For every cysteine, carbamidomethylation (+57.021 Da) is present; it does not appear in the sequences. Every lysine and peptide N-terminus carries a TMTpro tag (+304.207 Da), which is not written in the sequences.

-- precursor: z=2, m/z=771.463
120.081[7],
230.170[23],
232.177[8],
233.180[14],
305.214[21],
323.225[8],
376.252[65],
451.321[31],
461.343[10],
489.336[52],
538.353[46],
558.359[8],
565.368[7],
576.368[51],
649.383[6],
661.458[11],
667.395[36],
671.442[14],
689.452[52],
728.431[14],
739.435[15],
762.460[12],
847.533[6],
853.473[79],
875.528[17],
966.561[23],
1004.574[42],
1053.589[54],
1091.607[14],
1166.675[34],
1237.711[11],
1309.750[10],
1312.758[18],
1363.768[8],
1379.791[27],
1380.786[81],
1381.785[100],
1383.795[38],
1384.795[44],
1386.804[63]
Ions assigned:
305.21 → tag ion
376.25 → b(1)
451.32 → y(1)
461.34 → a(2)
489.34 → b(2)
538.35 → y(2)
558.36 → b(3)-H2O
576.37 → b(3)
649.38 → y(3)-H2O
661.46 → a(4)
667.40 → y(3)
671.44 → b(4)-H2O
689.45 → b(4)
762.46 → precursor-H2O 2+
847.53 → a(5)
853.47 → y(4)
875.53 → b(5)
966.56 → y(5)
1004.57 → b(6)
1053.59 → y(6)
1091.61 → b(7)
1166.68 → y(7)
Peptide: AISIWESK - near certain
Formula: C59[13C]14H118N12[15N]4O19 | Explained intensity: 58% | Cleavages seen: 7 of 7 | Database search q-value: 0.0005 | Protein match: 5'(3')-deoxyribonucleotidase, mitochondrial (Nt5m, Q8VCE6) | Species: Mus musculus | Observed mass: 1540.911 Da

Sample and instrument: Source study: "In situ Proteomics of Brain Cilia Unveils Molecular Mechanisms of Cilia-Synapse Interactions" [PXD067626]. The sample was taken from Mus musculus. Sample details: extract: streptavidin-enriched biotinylated proteins; fraction: fraction 9. Digestion enzyme: trypsin. Fragmentation method: HCD.